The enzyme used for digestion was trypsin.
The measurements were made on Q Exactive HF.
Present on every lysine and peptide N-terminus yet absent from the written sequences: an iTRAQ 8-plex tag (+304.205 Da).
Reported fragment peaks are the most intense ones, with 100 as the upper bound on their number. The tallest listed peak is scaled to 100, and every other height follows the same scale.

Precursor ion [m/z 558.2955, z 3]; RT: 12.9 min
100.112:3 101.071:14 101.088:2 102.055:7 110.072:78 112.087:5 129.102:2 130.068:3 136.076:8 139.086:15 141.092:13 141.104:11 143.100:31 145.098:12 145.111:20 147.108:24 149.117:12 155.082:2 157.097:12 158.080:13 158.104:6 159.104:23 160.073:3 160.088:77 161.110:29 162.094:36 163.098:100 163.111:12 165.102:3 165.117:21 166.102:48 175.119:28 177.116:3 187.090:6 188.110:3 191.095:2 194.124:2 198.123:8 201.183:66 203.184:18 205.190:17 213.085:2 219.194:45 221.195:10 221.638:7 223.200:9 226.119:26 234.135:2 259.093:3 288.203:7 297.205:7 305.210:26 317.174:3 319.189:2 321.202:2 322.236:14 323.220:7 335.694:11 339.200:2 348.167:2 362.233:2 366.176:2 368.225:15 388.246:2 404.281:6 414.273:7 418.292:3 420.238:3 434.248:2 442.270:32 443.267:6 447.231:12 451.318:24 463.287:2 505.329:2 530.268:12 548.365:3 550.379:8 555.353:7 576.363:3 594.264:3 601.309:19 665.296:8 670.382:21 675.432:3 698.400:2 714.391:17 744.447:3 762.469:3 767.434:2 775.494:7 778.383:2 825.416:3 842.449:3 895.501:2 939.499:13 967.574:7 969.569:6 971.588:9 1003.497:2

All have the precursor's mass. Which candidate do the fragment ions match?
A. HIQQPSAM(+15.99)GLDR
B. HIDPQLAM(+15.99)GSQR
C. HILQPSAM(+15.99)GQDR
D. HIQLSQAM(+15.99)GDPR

Chosen: B (HIDPQLAM(+15.99)GSQR). Matched b and y ions per candidate: 4 for A, 13 for B, 4 for C and 4 for D.

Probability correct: 99%
Fragment assignments: 175.119 is y1; 447.231 is y4; 594.264 is y5; 665.296 is y6; 778.383 is y7; 1003.497 is y9; 442.270 is b1; 221.638 is b1^2; 555.353 is b2; 670.382 is b3; 335.694 is b3^2; 767.434 is b4; 895.501 is b5; 530.268 is y5-CH4SO; 714.391 is y7-CH4SO; 842.449 is y8-CH4SO; 939.499 is y9-CH4SO; 414.273 is a1; 101.071 is imm. Q; 110.072 is imm. H; 112.087 is imm. R-NH3; 305.210 is intact tag